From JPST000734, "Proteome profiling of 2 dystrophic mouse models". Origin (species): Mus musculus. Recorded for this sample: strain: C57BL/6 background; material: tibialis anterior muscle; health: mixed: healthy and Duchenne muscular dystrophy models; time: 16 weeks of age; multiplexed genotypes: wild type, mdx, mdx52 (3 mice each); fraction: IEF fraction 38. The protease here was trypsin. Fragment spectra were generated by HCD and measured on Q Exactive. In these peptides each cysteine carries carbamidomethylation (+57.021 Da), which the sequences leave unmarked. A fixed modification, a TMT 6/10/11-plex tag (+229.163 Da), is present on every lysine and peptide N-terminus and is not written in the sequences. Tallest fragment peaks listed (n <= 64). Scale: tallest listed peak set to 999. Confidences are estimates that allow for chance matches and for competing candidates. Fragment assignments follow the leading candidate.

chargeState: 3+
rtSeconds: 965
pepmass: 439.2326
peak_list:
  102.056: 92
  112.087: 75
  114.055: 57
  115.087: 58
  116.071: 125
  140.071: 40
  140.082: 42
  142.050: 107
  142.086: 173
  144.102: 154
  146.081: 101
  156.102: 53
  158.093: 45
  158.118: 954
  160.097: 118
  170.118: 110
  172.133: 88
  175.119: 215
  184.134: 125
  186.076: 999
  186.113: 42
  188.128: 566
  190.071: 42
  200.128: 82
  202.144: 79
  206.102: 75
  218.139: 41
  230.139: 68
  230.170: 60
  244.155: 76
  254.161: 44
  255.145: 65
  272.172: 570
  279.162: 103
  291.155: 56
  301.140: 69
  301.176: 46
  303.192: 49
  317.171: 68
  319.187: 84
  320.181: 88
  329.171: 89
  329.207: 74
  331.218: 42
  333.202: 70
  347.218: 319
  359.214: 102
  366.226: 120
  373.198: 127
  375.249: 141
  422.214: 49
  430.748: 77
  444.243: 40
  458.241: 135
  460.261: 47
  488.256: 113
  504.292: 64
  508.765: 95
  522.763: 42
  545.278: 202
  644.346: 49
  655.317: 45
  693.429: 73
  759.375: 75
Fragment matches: 175.119 [y1], 272.172 [y2], 279.162 [y4++], 359.214 [b1], 488.256 [b2], 545.278 [b3], 644.346 [b4], 759.375 [b5], 458.241 [b6++], 522.763 [b7++], 158.093 [y1-NH3], 254.161 [y2-H2O], 255.145 [y2-NH3], 655.317 [y5-NH3], 331.218 [a1], 460.261 [a2], 102.056 [imm. E], 112.087 [imm. R-NH3], 230.170 [tag ion]
Proposed peptide: EEGVDREPR [99%]
Modified residues: only the fixed ones; Formula: C51[13C]4H91N16[15N]O20; Calculated mass: 1314.6731 Da; Precursor mass error: +2.2 ppm; Cleavages seen: 8 of 8; Source protein: Uncharacterized protein C4orf54 homolog (E0CYV9); Residues: 1155-1163; Precursor neutral mass: 1314.676 Da